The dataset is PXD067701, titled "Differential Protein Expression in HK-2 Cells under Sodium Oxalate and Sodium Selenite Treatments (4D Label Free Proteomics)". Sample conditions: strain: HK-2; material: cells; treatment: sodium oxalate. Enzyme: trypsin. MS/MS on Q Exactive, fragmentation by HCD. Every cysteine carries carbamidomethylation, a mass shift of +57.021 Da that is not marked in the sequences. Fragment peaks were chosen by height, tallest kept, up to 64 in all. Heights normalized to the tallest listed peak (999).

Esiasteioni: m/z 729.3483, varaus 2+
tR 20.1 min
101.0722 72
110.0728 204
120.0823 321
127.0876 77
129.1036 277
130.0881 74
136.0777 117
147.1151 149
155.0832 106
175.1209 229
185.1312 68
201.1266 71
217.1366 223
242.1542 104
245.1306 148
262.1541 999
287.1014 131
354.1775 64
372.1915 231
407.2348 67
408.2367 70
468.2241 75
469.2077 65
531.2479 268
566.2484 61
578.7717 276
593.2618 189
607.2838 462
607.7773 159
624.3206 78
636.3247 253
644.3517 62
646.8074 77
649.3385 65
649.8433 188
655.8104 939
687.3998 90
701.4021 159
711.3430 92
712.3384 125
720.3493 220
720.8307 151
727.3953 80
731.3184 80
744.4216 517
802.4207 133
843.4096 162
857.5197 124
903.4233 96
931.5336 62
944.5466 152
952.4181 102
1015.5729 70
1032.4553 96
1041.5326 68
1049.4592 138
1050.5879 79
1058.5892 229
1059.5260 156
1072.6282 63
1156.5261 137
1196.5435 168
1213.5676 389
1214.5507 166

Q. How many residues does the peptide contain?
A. A total of 13 residues.

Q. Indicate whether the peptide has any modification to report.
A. Negative.

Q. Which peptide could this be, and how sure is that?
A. FPGPSELHSEDSR - 99%

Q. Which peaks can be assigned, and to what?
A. {"175.1209": "y1", "262.1541": "y2", "593.2618": "y5", "843.4096": "y7", "1156.5261": "y10", "578.7717": "y10++", "1213.5676": "y11", "607.2838": "y11++", "655.8104": "y12++", "245.1306": "b2", "1196.5435": "b11", "646.8074": "y12-H2O++", "468.2241": "b5-H2O", "217.1366": "a2", "720.3493": "precursor-H2O++", "720.8307": "precursor-NH3++", "127.0876": "int PG-CO", "155.0832": "int PG", "110.0728": "immonium H", "120.0823": "immonium F"}